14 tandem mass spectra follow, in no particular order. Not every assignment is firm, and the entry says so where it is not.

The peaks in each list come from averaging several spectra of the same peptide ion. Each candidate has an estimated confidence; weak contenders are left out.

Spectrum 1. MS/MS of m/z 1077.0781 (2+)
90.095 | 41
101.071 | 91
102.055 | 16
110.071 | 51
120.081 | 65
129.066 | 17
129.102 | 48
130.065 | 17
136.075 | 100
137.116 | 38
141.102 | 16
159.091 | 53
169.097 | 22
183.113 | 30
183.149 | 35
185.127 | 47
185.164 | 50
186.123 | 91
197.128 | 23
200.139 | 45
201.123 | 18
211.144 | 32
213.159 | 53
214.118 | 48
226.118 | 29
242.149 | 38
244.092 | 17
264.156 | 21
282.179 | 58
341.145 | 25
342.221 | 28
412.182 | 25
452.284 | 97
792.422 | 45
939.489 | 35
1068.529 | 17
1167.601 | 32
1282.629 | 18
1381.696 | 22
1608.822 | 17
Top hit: IVQ(deam)VIGAVVDVEF(deam)PQDAVPR - 30% or IVQVIGAVVDVEF(deam)PQDAVPR(cit) - 15% or IVQVIGAVVDVEF(deam)PQ(deam)DAVPR - 15% or TTRSVSLTEAGSNLYERLR - 15%
Identified fragments (best match): imm. Q (101.071) | imm. E (102.055) | imm. F (120.081) | a2 (185.164) | b2 (213.159) | prec-17^2+ (1068.529)

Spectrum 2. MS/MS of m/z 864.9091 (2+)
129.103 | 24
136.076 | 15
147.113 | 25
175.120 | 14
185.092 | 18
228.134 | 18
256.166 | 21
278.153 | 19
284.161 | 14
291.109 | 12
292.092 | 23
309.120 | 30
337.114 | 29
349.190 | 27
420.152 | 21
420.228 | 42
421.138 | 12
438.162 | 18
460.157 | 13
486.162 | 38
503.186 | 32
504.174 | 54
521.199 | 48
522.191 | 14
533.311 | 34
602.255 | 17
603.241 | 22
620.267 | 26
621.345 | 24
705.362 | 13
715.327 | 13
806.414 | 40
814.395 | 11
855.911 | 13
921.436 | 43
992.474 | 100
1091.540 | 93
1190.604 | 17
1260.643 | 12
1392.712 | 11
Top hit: QY(no2)TTVVADTGDIAAMK - 99%
Molecular formula: C72H117N19O28S
Calculated monoisotopic mass: 1727.8036 Da
Bond coverage: 13 of 15
From protein: Transaldolase B (talB, P0A870)
Identified fragments: y1-18 (129.103) | imm. Y (136.076) | y1 (147.113) | int(IAA) (256.166) | y2 (278.153) | a2 (309.120) | b2 (337.114) | y3 (349.190) | b3-18 (420.152) | y4 (420.228) | b3-17 (421.138) | b3 (438.162) | b4-18 (521.199) | y5 (533.311) | b5-18 (620.267) | y7 (705.362) | y8 (806.414) | prec-18^2+ (855.911) | y9 (921.436) | y10 (992.474) | y11 (1091.540) | y12 (1190.604) | y14 (1392.712)

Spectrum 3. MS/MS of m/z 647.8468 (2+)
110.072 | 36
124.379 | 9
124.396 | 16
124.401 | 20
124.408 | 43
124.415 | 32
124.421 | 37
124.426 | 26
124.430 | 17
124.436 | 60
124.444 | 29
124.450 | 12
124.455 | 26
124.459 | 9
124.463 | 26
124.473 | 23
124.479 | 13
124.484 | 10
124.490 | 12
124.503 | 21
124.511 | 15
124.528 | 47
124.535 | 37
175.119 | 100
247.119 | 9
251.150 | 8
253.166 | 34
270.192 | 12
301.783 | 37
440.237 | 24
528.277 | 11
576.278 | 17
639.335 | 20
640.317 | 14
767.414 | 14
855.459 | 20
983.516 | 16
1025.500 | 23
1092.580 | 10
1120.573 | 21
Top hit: LREEI(me)AEQHR - 99%
Molecular formula: C54H91N19O18
Calculated monoisotopic mass: 1293.6789 Da
Bond coverage: 6 of 9
From protein: Formate acetyltransferase 1 (pflB, P09373)
Identified fragments: imm. H (110.072) | y1 (175.119) | b2-17 (253.166) | b2 (270.192) | y3 (440.237) | b4 (528.277) | prec-17^2+ (639.335) | y5 (640.317) | y6 (767.414) | b7 (855.459) | b8 (983.516) | y8 (1025.500) | a9 (1092.580) | b9 (1120.573)

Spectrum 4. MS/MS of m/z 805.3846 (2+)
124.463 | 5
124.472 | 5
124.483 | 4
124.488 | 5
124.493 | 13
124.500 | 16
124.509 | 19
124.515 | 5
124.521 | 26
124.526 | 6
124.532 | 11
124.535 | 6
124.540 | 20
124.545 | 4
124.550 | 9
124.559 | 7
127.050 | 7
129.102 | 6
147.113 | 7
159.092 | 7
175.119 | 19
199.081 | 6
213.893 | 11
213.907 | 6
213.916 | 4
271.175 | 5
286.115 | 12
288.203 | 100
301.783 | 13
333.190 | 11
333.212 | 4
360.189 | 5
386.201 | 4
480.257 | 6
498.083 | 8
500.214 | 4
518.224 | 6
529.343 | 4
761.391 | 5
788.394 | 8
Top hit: (cam)-NNAGGHANHSLFWK - 80% or NNAGGH(cam)ANHSLFWK - 5%
The doubt is over which residue is modified.
From protein: Superoxide dismutase [Mn] (sodA, P00448)
Identified fragments (best match): y1-18 (129.102) | y1 (147.113) | imm. W (159.092) | b2 (286.115) | y2 (333.190) | y3 (480.257) | b10-18^2+ (500.214)

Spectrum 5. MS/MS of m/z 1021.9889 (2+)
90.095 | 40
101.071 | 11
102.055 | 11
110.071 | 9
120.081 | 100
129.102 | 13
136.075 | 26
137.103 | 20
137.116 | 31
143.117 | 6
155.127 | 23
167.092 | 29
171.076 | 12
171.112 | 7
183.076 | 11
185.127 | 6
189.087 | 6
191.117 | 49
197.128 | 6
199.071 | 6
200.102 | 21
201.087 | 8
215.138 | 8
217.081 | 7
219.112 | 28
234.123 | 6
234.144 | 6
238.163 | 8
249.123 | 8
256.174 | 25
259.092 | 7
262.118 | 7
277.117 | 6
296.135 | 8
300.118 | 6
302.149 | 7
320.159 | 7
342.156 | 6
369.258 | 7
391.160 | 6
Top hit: AFTSEEFTH(cam)FLEE(cam)LTK - 15% or AFTSEEFTH(cam)FLE(cam)ELTK - 15% or AFTSE(cam)EFTH(cam)FLEELTK - 10% or AFTSEE(cam)FTH(cam)FLEELTK - 10%
The doubt is over which residue is modified.
Identified fragments (best match): imm. E (102.055) | imm. H (110.071) | imm. F (120.081) | y1-18 (129.102) | a2 (191.117) | b2 (219.112) | b3-18 (302.149) | b3 (320.159)

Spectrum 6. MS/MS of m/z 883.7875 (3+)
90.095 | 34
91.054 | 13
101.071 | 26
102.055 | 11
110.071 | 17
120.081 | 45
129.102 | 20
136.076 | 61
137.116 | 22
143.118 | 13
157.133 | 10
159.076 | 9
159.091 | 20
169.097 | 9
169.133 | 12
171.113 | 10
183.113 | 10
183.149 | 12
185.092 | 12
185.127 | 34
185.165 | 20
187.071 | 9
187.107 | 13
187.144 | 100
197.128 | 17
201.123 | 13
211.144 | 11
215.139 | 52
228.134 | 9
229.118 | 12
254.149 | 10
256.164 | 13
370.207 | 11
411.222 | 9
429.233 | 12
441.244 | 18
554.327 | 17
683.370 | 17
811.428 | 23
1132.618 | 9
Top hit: TIVDVLDAT(carb)TTLYNAK(carb)QELANAR(carb) - 60%
Identified fragments: imm. Q (101.071) | imm. E (102.055) | imm. Y (136.076) | a2 (187.144) | b2-18 (197.128) | b2 (215.139) | y4-17^2+ (229.118) | int(LANA) (370.207) | b4-18 (411.222) | b4 (429.233)

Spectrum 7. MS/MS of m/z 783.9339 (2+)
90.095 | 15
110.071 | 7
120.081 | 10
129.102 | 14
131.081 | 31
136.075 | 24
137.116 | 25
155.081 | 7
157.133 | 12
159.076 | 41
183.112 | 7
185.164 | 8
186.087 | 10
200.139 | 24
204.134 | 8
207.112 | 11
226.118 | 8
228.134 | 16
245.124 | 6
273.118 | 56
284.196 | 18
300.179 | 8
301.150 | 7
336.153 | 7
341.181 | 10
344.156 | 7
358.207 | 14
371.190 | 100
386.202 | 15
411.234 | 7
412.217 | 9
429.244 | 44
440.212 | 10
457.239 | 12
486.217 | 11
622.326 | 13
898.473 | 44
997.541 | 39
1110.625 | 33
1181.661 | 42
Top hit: SANIALVLYK(+8)DGER(+10) - 99%
Molecular formula: C56[13C]12H113N13[15N]6O22
Calculated monoisotopic mass: 1565.8532 Da
Bond coverage: 9 of 13
From protein: Large ribosomal subunit protein uL2 (rplB, P60422)
Identified fragments: a2 (131.081) | imm. Y (136.075) | b2 (159.076) | int(AN) (186.087) | int(NI-28) (200.139) | int(NI) (228.134) | a3 (245.124) | b3 (273.118) | int(ALV) (284.196) | int(YK(+8)) (300.179) | a4 (358.207) | y3 (371.190) | b4 (386.202) | a5 (429.244) | b5-17 (440.212) | b5 (457.239) | y4 (486.217) | y5 (622.326) | y7 (898.473) | y8 (997.541) | y9 (1110.625) | y10 (1181.661)

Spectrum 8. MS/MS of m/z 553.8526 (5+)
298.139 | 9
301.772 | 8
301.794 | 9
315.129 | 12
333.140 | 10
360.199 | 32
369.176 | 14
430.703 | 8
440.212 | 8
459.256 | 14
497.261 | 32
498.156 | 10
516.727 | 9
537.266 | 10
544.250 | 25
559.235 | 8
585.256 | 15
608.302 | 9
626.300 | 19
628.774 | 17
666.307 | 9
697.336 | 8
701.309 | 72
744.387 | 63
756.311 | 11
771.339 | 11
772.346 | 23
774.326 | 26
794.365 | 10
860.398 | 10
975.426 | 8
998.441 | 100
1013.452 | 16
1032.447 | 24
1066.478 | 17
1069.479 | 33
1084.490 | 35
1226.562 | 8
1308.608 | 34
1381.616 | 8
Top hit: MLDAGMNVM(ox)RLNFSHGDYAEHGQR - 35% or MLDAGM(ox)NVMRLNFSHGDYAEHGQR - 30% or M(ox)LDAGMNVMRLNFSHGDYAEHGQR - 20%
The doubt is over which residue is modified.
From protein: Pyruvate kinase I (pykF, P0AD61)
Identified fragments (best match): y3 (360.199) | y7^2+ (430.703) | y4 (497.261) | y9^2+ (516.727) | y14^3+ (544.250) | y10^2+ (585.256) | y5 (626.300) | y11^2+ (628.774) | y6 (697.336) | y7 (860.398) | y8 (975.426) | y9 (1032.447)

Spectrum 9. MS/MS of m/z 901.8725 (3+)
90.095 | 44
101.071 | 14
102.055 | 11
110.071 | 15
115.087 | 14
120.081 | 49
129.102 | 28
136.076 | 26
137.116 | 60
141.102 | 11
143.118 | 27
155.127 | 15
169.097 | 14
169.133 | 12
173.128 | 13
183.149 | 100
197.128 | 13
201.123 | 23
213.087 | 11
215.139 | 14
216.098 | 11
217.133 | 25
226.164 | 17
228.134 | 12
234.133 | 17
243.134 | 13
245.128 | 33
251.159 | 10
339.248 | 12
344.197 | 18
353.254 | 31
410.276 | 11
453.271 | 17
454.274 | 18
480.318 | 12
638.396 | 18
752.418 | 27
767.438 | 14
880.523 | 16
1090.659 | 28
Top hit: GLPLGLVTNK(+8)PTPFVAPLLEALDIAK(+8) - 90%
Molecular formula: C115[13C]12H211N25[15N]4O34
Calculated monoisotopic mass: 2702.5957 Da
Bond coverage: 8 of 25
From protein: Phosphoglycolate phosphatase (gph, P32662)
Identified fragments: imm. E (102.055) | imm. F (120.081) | y1-18 (137.116) | a2 (143.118) | y1 (155.127) | y2 (226.164) | y3 (339.248) | int(PFV) (344.197) | int(PLLE) (453.271) | y4 (454.274) | int(PLGLV) (480.318) | y6 (638.396) | y7 (767.438) | y8 (880.523) | y10 (1090.659)

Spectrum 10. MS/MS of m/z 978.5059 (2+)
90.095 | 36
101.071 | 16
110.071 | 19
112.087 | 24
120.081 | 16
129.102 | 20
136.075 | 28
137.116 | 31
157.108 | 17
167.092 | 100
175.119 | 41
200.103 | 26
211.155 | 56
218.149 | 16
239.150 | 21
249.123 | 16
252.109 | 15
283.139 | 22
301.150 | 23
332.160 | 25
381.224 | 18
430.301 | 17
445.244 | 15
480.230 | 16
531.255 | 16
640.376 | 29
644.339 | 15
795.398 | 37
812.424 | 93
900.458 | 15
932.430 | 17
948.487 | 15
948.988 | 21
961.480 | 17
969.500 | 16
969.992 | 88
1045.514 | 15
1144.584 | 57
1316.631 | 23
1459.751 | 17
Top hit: RVAALEGDVLGSYQH(cam)GAR - 90%
Molecular formula: C83H134N28O27
Calculated monoisotopic mass: 1954.9973 Da
Bond coverage: 7 of 17
From protein: Elongation factor Ts (tsf, P0A6P1)
Identified fragments: imm. Q (101.071) | imm. H (110.071) | imm. R-17 (112.087) | imm. Y (136.075) | y1-18 (157.108) | y1 (175.119) | b2-17 (239.150) | int(H(cam)G) (252.109) | b4-17 (381.224) | y4-17 (480.230) | b6 (640.376) | b8-17 (795.398) | b8 (812.424) | y17^2+ (900.458) | y8 (932.430) | prec-18^2+ (969.500) | prec-17^2+ (969.992) | y9 (1045.514) | y10 (1144.584) | y12 (1316.631) | b14 (1459.751)

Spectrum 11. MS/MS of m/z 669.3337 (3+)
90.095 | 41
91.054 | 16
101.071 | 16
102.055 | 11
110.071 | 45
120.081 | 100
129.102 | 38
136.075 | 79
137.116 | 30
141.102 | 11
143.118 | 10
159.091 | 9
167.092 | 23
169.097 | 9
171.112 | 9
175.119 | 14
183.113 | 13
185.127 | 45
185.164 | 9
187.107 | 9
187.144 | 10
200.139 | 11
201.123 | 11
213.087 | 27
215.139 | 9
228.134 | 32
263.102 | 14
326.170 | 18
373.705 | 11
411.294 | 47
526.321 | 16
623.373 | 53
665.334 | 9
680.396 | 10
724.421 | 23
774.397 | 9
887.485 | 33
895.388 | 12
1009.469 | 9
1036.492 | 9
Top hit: K(deam)THN(deam)Q(deam)GVFDVYTPDILR - 55%
Identified fragments: imm. H (110.071) | imm. F (120.081) | imm. Y (136.075) | y1 (175.119) | int(PDI) (326.170)

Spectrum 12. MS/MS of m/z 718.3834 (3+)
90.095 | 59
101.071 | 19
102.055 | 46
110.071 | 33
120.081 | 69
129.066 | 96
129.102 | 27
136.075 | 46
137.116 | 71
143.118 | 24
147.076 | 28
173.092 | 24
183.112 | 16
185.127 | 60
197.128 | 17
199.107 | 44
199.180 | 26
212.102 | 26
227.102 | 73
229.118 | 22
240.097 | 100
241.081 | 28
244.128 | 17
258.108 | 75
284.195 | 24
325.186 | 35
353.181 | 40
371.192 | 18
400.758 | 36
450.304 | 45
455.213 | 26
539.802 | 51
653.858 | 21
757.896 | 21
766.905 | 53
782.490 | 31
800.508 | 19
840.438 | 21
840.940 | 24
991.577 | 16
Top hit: EQIIFPEIDYDK(+8)VDR(+10)VR - 60%
Identified fragments: imm. Q (101.071) | a1 (102.055) | imm. F (120.081) | imm. Y (136.075) | b2-18 (240.097) | b2-17 (241.081) | b2 (258.108) | b3-18 (353.181) | b3 (371.192) | int(PEID) (455.213) | b7-17 (840.438)

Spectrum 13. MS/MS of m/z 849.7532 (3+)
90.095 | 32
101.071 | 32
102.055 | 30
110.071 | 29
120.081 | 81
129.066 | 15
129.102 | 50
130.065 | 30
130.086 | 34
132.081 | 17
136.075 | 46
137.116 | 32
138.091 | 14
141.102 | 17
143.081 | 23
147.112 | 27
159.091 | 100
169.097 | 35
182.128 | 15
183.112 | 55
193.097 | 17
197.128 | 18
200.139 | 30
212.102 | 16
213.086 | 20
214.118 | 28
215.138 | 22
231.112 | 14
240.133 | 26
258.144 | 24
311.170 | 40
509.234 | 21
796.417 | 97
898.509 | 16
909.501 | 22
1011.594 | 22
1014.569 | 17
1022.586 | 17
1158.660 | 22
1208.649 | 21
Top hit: QVMQS(cam)WADAEWFLNRPALAEK - 60%
Identified fragments: a1 (101.071) | imm. E (102.055) | imm. F (120.081) | y1-18 (129.102) | y2-17^2+ (130.065) | y1-17 (130.086) | y1 (147.112) | imm. W (159.091) | a2 (200.139) | y2-18 (258.144) | y8 (898.509) | y9 (1011.594) | y10 (1158.660)

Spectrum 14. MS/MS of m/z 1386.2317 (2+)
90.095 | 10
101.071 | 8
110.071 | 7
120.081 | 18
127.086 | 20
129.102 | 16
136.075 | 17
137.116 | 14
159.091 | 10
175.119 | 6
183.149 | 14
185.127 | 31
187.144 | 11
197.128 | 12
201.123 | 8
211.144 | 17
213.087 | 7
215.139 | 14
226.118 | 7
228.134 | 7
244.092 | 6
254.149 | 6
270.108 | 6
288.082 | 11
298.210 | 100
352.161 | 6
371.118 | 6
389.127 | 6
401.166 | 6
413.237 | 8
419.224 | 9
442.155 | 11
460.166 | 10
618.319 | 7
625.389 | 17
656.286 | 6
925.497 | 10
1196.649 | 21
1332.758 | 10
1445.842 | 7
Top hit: LTLN(deam)GDTAVELDVLK(deam)GTLGQ(deam)DVIDIR - 55%
Identified fragments: y1 (175.119) | a2 (187.144) | b2-18 (197.128) | b2 (215.139)

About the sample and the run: Species: Escherichia coli. The spectra were recorded with HCD fragmentation.